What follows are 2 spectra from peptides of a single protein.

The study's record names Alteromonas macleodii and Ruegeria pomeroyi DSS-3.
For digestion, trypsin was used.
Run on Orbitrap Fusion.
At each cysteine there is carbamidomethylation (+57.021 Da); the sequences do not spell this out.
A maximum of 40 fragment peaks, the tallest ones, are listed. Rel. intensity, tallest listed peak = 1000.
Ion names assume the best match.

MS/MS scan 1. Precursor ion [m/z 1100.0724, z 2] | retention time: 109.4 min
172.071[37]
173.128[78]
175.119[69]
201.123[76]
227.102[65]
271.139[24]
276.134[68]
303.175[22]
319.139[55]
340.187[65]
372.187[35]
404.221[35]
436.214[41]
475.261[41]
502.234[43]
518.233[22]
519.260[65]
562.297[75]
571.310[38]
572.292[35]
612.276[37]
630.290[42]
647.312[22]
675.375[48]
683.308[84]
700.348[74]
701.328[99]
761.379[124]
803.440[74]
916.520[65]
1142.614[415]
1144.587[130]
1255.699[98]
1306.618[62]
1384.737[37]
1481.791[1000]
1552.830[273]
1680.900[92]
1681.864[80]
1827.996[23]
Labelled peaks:
- 175.119: y1
- 303.175: y2
- 404.221: y3
- 475.261: y4
- 562.297: y5
- 675.375: y6
- 803.440: y7
- 916.520: y8
- 1142.614: y10
- 1255.699: y11
- 1384.737: y12
- 1481.791: y13
- 1552.830: y14
- 1680.900: y15
- 201.123: b2
- 372.187: b4
- 519.260: b5
- 647.312: b6
- 502.234: b5-NH3
- 630.290: b6-NH3
- 700.348: b7-H2O
- 701.328: b7-NH3
- 173.128: a2
- 172.071: internal GN
- 227.102: internal PE
- 271.139: internal VGN
- 276.134: internal FQ
- 319.139: internal GNF
- 340.187: internal PEL
Top candidate: TVGNFQAPELPEIQLSATQR (confidence 99%)

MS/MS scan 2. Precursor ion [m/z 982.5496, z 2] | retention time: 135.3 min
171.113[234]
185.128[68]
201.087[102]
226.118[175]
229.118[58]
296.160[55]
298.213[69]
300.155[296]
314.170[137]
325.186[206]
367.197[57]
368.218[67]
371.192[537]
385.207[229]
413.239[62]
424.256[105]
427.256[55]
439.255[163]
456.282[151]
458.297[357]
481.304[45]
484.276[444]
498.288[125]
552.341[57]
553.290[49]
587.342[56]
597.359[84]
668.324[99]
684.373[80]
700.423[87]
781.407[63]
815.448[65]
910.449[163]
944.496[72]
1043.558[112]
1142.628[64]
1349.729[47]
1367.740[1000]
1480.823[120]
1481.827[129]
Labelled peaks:
- 458.297: y4
- 587.342: y5
- 700.423: y6
- 815.448: y7
- 944.496: y8
- 1043.558: y9
- 1142.628: y10
- 1367.740: y12
- 684.373: y12++
- 1480.823: y13
- 171.113: b2
- 300.155: b3
- 371.192: b4
- 484.276: b5
- 597.359: b6
- 1349.729: y12-H2O
- 456.282: a5
- 185.128: internal AL
- 201.087: internal EA
- 226.118: internal PQ
- 229.118: internal VE
- 296.160: internal EAL-H2O
- 298.213: internal ALL
- 314.170: internal EAL
- 325.186: internal PQV
- 413.239: internal VEAL
- 424.256: internal PQVV
- 427.256: internal EALL
- 668.324: internal PQVVED
- 1481.827: y13 isotope
Top candidate: AVEALLPQVVEDLEPTLK (confidence 99%)

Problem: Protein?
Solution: Cytoskeleton protein RodZ-like C-terminal domain-containing protein (SPO2595, Q5LQ98, Ruegeria pomeroyi).

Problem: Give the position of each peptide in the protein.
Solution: TVGNFQAPELPEIQLSATQR (247-266), AVEALLPQVVEDLEPTLK (267-284).

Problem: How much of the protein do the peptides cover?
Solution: Residue count: 38 covered of 401 total (9%).